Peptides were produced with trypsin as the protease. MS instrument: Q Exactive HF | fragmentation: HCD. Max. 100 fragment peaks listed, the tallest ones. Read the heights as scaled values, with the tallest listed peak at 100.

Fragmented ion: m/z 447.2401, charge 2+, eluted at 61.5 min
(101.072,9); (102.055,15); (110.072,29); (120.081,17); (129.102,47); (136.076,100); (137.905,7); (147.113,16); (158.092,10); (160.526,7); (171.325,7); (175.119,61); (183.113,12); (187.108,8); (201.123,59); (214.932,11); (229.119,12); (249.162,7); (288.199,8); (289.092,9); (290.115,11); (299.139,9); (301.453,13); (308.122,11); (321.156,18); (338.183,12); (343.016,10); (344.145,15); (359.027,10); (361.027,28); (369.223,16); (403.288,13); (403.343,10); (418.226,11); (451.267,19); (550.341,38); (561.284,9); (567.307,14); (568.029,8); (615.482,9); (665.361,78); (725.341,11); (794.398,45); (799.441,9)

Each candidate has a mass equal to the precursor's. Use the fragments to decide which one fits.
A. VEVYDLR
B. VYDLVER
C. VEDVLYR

C, sequence VEDVLYR. Matched b and y ions per candidate: 5 for A, 2 for B and 8 for C.

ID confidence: 99%
Peak assignments: 136.08 = imm. Y, 665.36 = y5, 175.12 = y1, 201.12 = a2, 794.40 = y6, 550.34 = y4, 451.27 = y3, 321.16 = y2-NH3, 102.06 = imm. E, 344.15 = b3, 338.18 = y2, 229.12 = b2, 158.09 = y1-NH3